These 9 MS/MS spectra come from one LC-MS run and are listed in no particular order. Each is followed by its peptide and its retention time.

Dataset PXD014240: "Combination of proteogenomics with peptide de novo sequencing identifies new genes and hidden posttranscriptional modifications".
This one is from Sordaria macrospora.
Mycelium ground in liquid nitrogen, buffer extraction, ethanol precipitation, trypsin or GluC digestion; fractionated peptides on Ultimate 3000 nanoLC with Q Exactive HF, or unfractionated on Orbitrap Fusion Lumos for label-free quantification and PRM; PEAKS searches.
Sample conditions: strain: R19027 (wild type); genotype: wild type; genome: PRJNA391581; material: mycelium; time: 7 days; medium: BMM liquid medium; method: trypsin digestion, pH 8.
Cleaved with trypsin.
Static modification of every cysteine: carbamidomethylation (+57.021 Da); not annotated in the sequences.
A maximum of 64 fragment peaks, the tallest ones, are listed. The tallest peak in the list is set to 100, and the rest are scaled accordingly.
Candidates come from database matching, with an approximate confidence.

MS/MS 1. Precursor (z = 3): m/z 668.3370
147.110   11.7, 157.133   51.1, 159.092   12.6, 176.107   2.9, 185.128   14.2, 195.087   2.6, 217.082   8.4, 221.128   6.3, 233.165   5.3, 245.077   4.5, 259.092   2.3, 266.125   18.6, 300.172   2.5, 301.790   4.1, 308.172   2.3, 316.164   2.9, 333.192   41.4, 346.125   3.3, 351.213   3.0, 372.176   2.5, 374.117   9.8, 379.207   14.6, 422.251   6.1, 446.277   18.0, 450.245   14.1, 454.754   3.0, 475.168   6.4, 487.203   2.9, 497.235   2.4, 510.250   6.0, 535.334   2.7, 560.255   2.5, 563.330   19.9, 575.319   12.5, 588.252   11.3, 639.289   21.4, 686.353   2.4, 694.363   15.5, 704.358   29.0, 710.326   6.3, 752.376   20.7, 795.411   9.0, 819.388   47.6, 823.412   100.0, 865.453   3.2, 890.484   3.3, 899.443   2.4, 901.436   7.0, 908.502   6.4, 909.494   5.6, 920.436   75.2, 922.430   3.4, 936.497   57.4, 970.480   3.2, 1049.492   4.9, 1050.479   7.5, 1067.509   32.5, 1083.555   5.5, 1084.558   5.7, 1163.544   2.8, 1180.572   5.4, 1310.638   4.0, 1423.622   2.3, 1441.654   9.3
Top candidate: AIAGHLMELFTDEELWK
Probability correct: 99%
Not ruled out: n/a
Peak assignments:
- a2, 157.133
- Imm-W, 159.092
- b2, 185.128
- int. GH, 195.087
- int. TD, 217.082
- int. DE, 245.077
- int. EE, 259.092
- int. AGH, 266.125
- int. LW, 300.172
- int. GHL, 308.172
- y2-NH3, 316.164
- y2, 333.192
- int. TDE, 346.125
- int. EEL, 372.176
- int. DEE, 374.117
- int. IAGH, 379.207
- a5, 422.251
- y3, 446.277
- b5, 450.245
- int. TDEE, 475.168
- int. DEEL, 487.203
- a6, 535.334
- b6, 563.330
- y4, 575.319
- y5-H2O, 686.353
- b7, 694.363
- y5, 704.358
- y6, 819.388
- b8, 823.412
- a9, 908.502
- y7, 920.436
- b9, 936.497
- y8-H2O, 1049.492
- y8-NH3, 1050.479
- y8, 1067.509
- b10, 1083.555
- b10 13C, 1084.558
RT (min): 86.3

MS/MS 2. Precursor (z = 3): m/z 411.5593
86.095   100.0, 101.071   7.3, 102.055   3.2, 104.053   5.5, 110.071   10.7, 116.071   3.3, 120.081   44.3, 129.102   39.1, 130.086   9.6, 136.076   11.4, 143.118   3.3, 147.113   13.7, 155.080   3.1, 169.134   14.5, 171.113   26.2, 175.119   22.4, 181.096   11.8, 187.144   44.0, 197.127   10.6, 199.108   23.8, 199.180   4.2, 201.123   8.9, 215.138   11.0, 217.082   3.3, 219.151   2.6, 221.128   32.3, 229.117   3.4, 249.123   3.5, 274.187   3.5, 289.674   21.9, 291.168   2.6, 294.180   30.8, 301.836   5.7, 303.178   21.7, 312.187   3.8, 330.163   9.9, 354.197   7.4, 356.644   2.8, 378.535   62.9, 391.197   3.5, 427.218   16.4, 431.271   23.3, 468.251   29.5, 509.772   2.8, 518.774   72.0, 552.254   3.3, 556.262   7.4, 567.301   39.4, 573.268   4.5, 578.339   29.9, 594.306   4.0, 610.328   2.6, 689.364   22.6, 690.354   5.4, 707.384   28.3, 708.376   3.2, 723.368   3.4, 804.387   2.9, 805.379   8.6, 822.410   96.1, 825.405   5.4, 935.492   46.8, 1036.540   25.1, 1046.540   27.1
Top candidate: VPTLDEFKQR
Probability correct: 99%
Not ruled out: n/a
Peak assignments:
- Imm-L/I, 86.095
- Imm-Q, 101.071
- Imm-E, 102.055
- Imm-F, 120.081
- a2, 169.134
- int. PT-CO, 171.113
- y1, 175.119
- int. PT-H2O, 181.096
- int. TL-CO, 187.144
- b2, 197.127
- int. PT, 199.108
- int. LD-CO, 201.123
- int. TL, 215.138
- int. LD, 229.117
- y4^2, 289.674
- y2, 303.178
- int. TLD, 330.163
- y5^2, 354.197
- y9^3, 378.535
- int. PTLD, 427.218
- y3, 431.271
- y7^2, 468.251
- y8-H2O^2, 509.772
- y8^2, 518.774
- int. PTLDE, 556.262
- y9^2, 567.301
- y4, 578.339
- y5-NH3, 690.354
- y5, 707.384
- y6-NH3, 805.379
- y6, 822.410
- y7, 935.492
- y8, 1036.540
RT (min): 35.2

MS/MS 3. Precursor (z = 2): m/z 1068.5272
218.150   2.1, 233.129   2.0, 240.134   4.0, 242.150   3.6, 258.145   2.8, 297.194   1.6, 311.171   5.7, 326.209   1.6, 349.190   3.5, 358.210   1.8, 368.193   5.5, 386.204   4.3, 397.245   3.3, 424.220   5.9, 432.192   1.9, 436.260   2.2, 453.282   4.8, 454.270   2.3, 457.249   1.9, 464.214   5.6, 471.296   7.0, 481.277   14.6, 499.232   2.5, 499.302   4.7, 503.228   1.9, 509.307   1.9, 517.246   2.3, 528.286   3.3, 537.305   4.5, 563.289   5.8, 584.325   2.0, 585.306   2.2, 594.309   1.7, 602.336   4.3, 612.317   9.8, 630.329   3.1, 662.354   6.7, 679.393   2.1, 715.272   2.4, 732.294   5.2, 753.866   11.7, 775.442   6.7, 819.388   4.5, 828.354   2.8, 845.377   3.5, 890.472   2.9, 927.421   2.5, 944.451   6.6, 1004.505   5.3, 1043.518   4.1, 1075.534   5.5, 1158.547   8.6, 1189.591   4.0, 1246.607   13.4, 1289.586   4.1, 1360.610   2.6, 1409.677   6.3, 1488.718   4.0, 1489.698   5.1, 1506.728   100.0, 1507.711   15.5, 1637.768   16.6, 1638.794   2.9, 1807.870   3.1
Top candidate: GSLAGLMPYGNANDIVVDMAK
Probability correct: 99%
Not ruled out: n/a
Peak assignments:
- y2, 218.150
- b3-H2O, 240.134
- int. LAG, 242.150
- b3, 258.145
- b4-H2O, 311.171
- y3, 349.190
- a5, 358.210
- b5-H2O, 368.193
- b5, 386.204
- int. PYGN, 432.192
- y4, 464.214
- b6-H2O, 481.277
- int. PYGNA, 503.228
- y5, 563.289
- a7, 602.336
- b7-H2O, 612.317
- b7, 630.329
- y6, 662.354
- y14^2, 753.866
- y7, 775.442
- y15^2, 819.388
- y8, 890.472
- y9, 1004.505
- y11, 1189.591
- y13, 1409.677
- y14-H2O, 1488.718
- y14-NH3, 1489.698
- y14, 1506.728
- y15, 1637.768
- y17, 1807.870
RT (min): 81.9

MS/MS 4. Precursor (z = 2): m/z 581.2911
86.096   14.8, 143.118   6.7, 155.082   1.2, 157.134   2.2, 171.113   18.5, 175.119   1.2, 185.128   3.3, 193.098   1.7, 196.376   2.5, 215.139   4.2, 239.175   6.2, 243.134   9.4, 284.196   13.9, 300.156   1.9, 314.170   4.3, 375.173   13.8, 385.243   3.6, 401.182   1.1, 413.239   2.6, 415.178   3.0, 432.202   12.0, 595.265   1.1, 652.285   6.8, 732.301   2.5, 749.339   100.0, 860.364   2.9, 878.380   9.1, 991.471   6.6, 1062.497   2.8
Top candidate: VALEPGYPCR
Probability correct: 99%
Not ruled out: n/a
Peak assignments:
- Imm-L/I, 86.096
- a2, 143.118
- int. PG, 155.082
- int. AL-CO, 157.134
- b2, 171.113
- y1, 175.119
- int. AL, 185.128
- int. LE-CO, 215.139
- int. LE, 243.134
- b3, 284.196
- int. ALE, 314.170
- y6^2, 375.173
- a4, 385.243
- b4, 413.239
- y3-NH3, 415.178
- y3, 432.202
- y4, 595.265
- y5, 652.285
- y6, 749.339
- y7-H2O, 860.364
- y7, 878.380
- y8, 991.471
- y9, 1062.497
RT (min): 33.0

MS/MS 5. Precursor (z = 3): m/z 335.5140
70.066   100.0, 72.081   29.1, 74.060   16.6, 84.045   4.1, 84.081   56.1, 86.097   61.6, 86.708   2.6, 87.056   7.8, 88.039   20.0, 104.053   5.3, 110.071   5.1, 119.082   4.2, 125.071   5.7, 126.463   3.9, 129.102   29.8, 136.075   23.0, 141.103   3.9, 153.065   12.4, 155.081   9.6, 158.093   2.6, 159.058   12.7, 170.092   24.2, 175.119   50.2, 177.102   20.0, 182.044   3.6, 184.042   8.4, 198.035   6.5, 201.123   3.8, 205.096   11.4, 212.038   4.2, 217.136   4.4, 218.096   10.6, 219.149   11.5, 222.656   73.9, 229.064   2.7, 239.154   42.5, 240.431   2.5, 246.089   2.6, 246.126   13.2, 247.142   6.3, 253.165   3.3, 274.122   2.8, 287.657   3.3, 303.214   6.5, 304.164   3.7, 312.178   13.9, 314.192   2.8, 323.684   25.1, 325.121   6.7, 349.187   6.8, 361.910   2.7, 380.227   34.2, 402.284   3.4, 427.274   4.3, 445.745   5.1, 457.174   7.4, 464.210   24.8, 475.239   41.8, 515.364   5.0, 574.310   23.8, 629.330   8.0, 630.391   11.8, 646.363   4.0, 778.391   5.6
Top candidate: NMISDLRR
Probability correct: 98%
Not ruled out: n/a
Peak assignments:
- Imm-L/I, 86.097
- a1, 87.056
- Imm-D, 88.039
- Imm-M, 104.053
- y1-NH3, 158.093
- y1, 175.119
- a2, 218.096
- y3^2, 222.656
- b2-NH3, 229.064
- b2, 246.089
- y2-NH3, 314.192
- y5^2, 323.684
- y6^2, 380.227
- y3-NH3, 427.274
- y7^2, 445.745
- y5-NH3, 629.330
- y5, 646.363
RT (min): 19.5

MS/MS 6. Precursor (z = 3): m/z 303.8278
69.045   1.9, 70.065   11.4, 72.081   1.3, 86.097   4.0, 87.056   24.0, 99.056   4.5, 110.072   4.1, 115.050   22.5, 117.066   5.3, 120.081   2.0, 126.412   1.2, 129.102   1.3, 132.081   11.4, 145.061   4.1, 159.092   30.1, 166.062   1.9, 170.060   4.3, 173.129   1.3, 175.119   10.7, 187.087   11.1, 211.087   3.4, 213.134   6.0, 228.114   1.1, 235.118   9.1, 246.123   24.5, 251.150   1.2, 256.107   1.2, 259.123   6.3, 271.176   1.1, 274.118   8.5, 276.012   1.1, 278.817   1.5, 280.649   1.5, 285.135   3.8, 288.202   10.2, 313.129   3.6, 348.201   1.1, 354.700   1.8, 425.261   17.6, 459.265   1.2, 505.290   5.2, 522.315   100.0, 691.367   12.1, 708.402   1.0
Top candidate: GGSWPHIR
Probability correct: 99%
Not ruled out: n/a
Peak assignments:
- Imm-P, 70.065
- Imm-L/I, 86.097
- a2, 87.056
- Imm-H, 110.072
- b2, 115.050
- int. GS-CO, 117.066
- int. GS, 145.061
- Imm-W, 159.092
- y1, 175.119
- y3^2, 213.134
- int. PH, 235.118
- int. SW-CO, 246.123
- int. HI, 251.150
- int. SW-H2O, 256.107
- y2-NH3, 271.176
- int. SW, 274.118
- y2, 288.202
- int. PHI, 348.201
- y5^2, 354.700
- y3, 425.261
- y4-NH3, 505.290
- y4, 522.315
- y5-NH3, 691.367
RT (min): 16.6

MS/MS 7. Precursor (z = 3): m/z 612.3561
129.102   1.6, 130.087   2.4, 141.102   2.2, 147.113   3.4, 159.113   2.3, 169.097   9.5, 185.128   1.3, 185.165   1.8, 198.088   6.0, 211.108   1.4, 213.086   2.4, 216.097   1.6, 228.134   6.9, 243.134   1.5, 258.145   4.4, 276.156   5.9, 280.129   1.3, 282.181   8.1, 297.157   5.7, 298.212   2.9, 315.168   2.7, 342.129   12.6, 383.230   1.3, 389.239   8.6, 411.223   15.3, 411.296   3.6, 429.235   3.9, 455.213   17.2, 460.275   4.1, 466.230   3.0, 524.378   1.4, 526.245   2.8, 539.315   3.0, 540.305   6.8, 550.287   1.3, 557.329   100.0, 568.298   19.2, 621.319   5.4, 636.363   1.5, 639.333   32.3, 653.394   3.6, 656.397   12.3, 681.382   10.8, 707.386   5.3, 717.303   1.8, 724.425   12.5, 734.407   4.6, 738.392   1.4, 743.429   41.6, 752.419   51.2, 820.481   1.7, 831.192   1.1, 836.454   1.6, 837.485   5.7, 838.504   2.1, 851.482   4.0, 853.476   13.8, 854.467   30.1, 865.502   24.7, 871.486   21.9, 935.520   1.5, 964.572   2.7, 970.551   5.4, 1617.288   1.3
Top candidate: LPDELLALVQSVPALEK
Probability correct: 99%
Not ruled out: n/a
Peak assignments:
- y1-H2O, 129.102
- y1-NH3, 130.087
- int. PA-CO, 141.102
- y1, 147.113
- int. PA, 169.097
- int. LA, 185.128
- int. QS-H2O, 198.088
- int. PD, 213.086
- int. QS, 216.097
- int. VQ, 228.134
- int. EL, 243.134
- y2-H2O, 258.145
- y2, 276.156
- int. PAL, 282.181
- int. VQS-H2O, 297.157
- int. LLA, 298.212
- int. VQS, 315.168
- int. PDE, 342.129
- y3, 389.239
- int. PALE, 411.223
- int. LLAL, 411.296
- b4, 455.213
- y4, 460.275
- y5-H2O, 539.315
- y5-NH3, 540.305
- b5-H2O, 550.287
- y5, 557.329
- b5, 568.298
- int. PDELLA, 639.333
- y6, 656.397
- b6, 681.382
- a7, 724.425
- b7-H2O, 734.407
- y7, 743.429
- b7, 752.419
- y8-H2O, 853.476
- y8-NH3, 854.467
- b8, 865.502
- y8, 871.486
- b9, 964.572
- y9, 970.551
RT (min): 104.3

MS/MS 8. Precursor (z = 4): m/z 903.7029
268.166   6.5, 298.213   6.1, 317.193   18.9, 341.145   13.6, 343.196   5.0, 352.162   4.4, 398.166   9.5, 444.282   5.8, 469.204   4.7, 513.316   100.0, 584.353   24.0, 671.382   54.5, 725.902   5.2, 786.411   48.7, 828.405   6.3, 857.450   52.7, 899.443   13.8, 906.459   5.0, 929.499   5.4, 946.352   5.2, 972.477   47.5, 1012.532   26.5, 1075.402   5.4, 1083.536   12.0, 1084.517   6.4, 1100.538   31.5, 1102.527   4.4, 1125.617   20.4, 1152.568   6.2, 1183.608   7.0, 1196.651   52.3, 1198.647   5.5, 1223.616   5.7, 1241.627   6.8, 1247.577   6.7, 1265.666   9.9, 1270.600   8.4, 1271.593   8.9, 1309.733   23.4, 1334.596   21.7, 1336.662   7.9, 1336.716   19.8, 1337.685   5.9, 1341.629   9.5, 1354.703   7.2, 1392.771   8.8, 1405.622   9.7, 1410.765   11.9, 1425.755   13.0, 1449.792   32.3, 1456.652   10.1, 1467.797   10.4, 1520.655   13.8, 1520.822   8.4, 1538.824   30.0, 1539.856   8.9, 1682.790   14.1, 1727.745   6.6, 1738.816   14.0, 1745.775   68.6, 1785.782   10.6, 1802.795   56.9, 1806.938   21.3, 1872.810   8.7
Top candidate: AILGDGEDKLLALTGAISAGPGADASM[Oxidation]QDADSAPVAAR
Probability correct: 99%
Not ruled out: n/a
Peak assignments:
- int. APV, 268.166
- b3, 298.213
- y3, 317.193
- int. PGAD, 341.145
- int. ALTG, 343.196
- y5, 513.316
- y6, 584.353
- y7, 671.382
- b15-NH3^2, 725.902
- y8, 786.411
- y9, 857.450
- b9, 899.443
- y10, 972.477
- b10, 1012.532
- y11, 1100.538
- b11, 1125.617
- b12, 1196.651
- y12, 1247.577
- y13-CH4SO, 1270.600
- y13-CH4SO 13C, 1271.593
- b13, 1309.733
- y13, 1334.596
- b14-H2O, 1392.771
- y14, 1405.622
- b14, 1410.765
- b15-H2O, 1449.792
- b15, 1467.797
- y15, 1520.655
- b16-H2O, 1520.822
- b16, 1538.824
- y18-H2O, 1727.745
- y18, 1745.775
- y19-NH3, 1785.782
- y19, 1802.795
RT (min): 83.5

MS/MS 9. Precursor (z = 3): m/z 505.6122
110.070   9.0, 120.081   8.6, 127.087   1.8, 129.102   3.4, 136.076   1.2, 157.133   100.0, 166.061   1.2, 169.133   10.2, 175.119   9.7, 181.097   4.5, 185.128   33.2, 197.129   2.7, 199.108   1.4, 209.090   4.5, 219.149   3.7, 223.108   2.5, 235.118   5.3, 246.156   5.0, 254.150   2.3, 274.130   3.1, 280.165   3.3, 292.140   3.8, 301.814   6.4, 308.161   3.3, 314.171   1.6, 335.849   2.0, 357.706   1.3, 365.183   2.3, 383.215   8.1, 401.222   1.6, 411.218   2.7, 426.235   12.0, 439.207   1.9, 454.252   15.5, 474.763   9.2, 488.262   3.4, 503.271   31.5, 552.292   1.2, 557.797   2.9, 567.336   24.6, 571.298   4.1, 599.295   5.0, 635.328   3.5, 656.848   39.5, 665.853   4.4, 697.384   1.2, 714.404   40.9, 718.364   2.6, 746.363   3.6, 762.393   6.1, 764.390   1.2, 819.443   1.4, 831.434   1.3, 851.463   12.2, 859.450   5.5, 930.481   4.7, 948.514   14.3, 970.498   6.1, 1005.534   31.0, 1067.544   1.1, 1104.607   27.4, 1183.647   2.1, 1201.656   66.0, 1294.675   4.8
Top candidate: AIEPVGPHFLAHAR
Probability correct: 99%
Not ruled out: n/a
Peak assignments:
- Imm-H, 110.070
- Imm-F, 120.081
- a2, 157.133
- int. PV-CO, 169.133
- y1, 175.119
- b2, 185.128
- int. PV, 197.129
- int. PH, 235.118
- y2, 246.156
- int. PVG, 254.150
- int. GPH, 292.140
- b3, 314.171
- y6^2, 357.706
- y3, 383.215
- y11^3, 401.222
- y7^2, 426.235
- int. GPHF, 439.207
- y4, 454.252
- y8^2, 474.763
- int. PVGPH, 488.262
- y9^2, 503.271
- y5, 567.336
- int. PVGPHF, 635.328
- y12-H2O^2, 656.848
- y12^2, 665.853
- y6-NH3, 697.384
- y6, 714.404
- y7, 851.463
- b9-H2O, 930.481
- y8, 948.514
- y9, 1005.534
- y10, 1104.607
- y11, 1201.656
RT (min): 32.1